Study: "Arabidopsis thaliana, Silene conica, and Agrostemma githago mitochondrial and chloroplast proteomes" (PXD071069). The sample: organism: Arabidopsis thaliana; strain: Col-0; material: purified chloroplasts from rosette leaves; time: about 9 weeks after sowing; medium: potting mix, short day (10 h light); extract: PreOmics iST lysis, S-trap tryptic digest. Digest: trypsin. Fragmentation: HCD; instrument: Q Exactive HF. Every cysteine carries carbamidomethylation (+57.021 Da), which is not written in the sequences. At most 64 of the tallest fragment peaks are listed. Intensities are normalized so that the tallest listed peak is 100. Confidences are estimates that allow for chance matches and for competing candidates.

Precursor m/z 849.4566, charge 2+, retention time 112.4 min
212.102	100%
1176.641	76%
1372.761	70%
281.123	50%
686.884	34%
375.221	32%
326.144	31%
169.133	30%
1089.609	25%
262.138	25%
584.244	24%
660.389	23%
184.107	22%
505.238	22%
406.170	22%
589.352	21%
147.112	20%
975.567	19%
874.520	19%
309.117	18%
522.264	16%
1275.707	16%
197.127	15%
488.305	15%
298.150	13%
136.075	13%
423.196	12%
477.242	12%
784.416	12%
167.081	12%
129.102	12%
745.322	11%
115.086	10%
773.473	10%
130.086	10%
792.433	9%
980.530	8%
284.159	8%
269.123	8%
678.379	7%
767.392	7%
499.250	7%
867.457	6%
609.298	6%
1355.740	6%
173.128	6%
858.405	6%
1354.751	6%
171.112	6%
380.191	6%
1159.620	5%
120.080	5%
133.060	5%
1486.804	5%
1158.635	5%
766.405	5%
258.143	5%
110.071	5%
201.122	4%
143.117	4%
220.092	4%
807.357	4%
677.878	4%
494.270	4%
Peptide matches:
1. GGPNPVSNTTLATILDK - 99%
Molecular formula: C73H124N20O26 | Monoisotopic mass: 1696.8996 Da | Error: -0.5 ppm | Matched intensity: 78% | Neutral mass: 1696.899 Da | Order taken from the database: none
Ions assigned: b3 = 212.102, y11 = 1176.641, y13 = 1372.761, y13 2+ = 686.884, y3 = 375.221, b4 = 326.144, int PV-CO = 169.133, y10 = 1089.609, y2 = 262.138, y6 = 660.389, a3 = 184.107, b6-NH3 = 505.238, b5-NH3 = 406.170, y5 = 589.352, y1 = 147.112, y9 = 975.567, y8 = 874.520, b4-NH3 = 309.117, b6 = 522.264, y12 = 1275.707, int PV = 197.127, y4 = 488.305, a4 = 298.150, b5 = 423.196, y1-H2O = 129.102, y7 = 773.473, y1-NH3 = 130.086, y15 2+ = 792.433, int PVS = 284.159, int GPN = 269.123, y13-H2O 2+ iso1 = 678.379, int PVSNT = 499.250, b7 = 609.298, y13-NH3 = 1355.740, y13-H2O = 1354.751, y11-NH3 = 1159.620, y14 = 1486.804, y11-H2O = 1158.635, b9-NH3 = 807.357, y13-H2O 2+ = 677.878, a6 = 494.270